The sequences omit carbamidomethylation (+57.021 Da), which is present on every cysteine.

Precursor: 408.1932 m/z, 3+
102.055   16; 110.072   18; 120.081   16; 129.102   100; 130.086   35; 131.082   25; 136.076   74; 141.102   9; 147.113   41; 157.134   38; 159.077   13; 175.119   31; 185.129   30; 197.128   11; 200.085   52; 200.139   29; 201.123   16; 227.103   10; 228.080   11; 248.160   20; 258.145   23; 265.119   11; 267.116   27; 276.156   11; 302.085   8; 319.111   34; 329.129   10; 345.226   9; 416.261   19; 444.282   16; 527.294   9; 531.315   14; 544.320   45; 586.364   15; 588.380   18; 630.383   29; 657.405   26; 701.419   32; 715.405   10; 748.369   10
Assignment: KCETCQAVAR (90%)
Modified residues: only the fixed ones | Calculated monoisotopic mass: 1221.5594 Da | Precursor mass error: -1.4 ppm | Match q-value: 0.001 | Protein's organism: Mus musculus | Neutral mass: 1221.558 Da
Peak labels: 544.32 [y5], 175.12 [y1], 416.26 [y4], 102.06 [immonium E], 527.29 [y5-NH3], 345.23 [y3]

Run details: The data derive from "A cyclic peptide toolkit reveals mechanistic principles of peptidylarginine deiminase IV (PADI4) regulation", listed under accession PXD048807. The analysed material came from Mus musculus. Sample details: strain: E14 mouse embryonic stem cells; material: cell lysate; genotype: stable expression of human PADI4; extract: cyclic peptide pull-down. Digestion enzyme: trypsin. Spectra were recorded on Q Exactive using HCD fragmentation.